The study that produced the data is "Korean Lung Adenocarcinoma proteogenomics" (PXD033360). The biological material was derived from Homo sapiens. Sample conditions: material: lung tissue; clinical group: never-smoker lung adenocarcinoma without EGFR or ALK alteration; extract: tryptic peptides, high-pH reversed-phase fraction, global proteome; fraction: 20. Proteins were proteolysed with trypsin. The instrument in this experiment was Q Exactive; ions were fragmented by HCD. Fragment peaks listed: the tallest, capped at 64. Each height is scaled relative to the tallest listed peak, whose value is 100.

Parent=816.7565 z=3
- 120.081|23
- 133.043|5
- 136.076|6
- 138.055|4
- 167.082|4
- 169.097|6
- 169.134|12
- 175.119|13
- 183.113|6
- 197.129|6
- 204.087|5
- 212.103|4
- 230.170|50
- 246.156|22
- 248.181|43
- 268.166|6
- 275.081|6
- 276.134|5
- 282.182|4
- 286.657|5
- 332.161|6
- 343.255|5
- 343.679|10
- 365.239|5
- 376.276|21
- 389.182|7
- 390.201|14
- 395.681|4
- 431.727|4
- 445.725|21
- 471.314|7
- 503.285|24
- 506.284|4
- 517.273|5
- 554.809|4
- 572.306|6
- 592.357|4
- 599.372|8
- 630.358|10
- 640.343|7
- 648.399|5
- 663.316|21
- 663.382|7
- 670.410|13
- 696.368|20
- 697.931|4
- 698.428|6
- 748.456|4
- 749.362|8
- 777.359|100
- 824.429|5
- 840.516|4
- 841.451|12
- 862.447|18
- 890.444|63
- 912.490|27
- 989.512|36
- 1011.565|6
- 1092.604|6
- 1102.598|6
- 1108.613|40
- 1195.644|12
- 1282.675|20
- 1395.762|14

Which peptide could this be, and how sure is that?
#1 [TMT6plex]-C[Carbamidomethyl]LC[Carbamidomethyl]NLVLSSPVAQM[Oxidation]LAAEAR - 99%

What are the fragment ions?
[(133.04, "Imm-C(cam)"), (175.12, "y1"), (230.17, "tag ion"), (246.16, "y2"), (268.17, "PVA internal"), (332.16, "M[Oxidation]LA internal"), (390.20, "b1"), (503.29, "b2"), (517.27, "y5"), (630.36, "y6"), (663.32, "b3"), (749.36, "a4"), (777.36, "b4"), (841.45, "y8-CH4SO"), (862.45, "a5"), (890.44, "b5"), (912.49, "y9-CH4SO"), (989.51, "b6"), (1011.57, "y10-CH4SO"), (1102.60, "b7"), (1108.61, "y11-CH4SO"), (1195.64, "y12-CH4SO"), (1282.68, "y13-CH4SO"), (1395.76, "y14-CH4SO")]

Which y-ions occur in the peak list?
y1, y2, y5 and y6.

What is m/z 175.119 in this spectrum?
The peak at m/z 175.119 comes from y1, that is, the last residue (R), charge 1+.

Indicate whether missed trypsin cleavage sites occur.
It has none.